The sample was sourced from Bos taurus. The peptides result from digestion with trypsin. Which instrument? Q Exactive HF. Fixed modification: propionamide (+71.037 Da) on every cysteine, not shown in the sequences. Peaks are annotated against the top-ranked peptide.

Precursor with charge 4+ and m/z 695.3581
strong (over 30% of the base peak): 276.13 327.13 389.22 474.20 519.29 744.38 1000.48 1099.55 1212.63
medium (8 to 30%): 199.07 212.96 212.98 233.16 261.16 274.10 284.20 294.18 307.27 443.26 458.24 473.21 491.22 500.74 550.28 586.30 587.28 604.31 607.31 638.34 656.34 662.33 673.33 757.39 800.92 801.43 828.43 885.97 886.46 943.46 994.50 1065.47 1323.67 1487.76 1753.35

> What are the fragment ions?
294.18 = y2 | 519.29 = y4 | 656.34 = y5 | 757.39 = y6 | 828.43 = y7 | 943.46 = y8 | 1000.48 = y9 | 500.74 = y9++ | 1099.55 = y10 | 550.28 = y10++ | 1212.63 = y11 | 1487.76 = y13 | 744.38 = y13++ | 800.92 = y14++ | 885.97 = y16++ | 491.22 = b5 | 604.31 = b6 | 1065.47 = b11 | 1323.67 = y12-NH3 | 662.33 = y12-NH3++ | 199.07 = b2-NH3 | 327.13 = b4-NH3 | 473.21 = b5-H2O | 474.20 = b5-NH3 | 586.30 = b6-H2O | 587.28 = b6-NH3 | 673.33 = b7-H2O | 233.16 = int. FL-CO | 261.16 = int. FL | 274.10 = int. SEG | 276.13 = int. FQ | 284.20 = int. GLI | 389.22 = int. IFQ

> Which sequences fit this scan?
QSGAFLSTSEGLIFQLVGDATHPQFK
Probability: 0.99

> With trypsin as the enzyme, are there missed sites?
No missed sites.

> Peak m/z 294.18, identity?
The peak at m/z 294.18 belongs to y2, i.e. the last 2 residues (FK), charge 1+.